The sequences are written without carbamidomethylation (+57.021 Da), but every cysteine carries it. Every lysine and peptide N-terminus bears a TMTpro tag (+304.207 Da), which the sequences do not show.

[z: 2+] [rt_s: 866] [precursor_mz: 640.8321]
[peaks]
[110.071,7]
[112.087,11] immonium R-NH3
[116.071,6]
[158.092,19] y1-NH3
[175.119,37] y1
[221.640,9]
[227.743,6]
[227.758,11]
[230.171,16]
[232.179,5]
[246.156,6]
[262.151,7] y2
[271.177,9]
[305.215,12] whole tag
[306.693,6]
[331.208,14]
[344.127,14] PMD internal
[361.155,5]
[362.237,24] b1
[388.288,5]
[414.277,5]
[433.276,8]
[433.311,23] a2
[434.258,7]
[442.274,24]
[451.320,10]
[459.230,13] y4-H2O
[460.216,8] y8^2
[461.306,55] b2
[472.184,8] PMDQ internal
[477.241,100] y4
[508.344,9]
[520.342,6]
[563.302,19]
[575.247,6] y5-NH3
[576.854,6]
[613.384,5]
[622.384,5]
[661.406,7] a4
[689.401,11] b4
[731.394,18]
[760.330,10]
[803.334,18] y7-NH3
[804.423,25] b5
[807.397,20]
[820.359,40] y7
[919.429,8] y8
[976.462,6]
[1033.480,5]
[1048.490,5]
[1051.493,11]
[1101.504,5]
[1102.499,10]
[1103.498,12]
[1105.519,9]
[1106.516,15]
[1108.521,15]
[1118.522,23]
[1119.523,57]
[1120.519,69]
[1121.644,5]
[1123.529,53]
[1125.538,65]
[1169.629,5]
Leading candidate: GVPMDQSSR
Reliability: 98%
Modified residues: only the fixed ones; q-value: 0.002; Taxon: Homo sapiens

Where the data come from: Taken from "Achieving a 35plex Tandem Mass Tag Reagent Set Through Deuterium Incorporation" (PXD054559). Origin (species): Homo sapiens. Sample details: material: cells. Proteolysis was carried out with trypsin. Precursor fragmentation: HCD.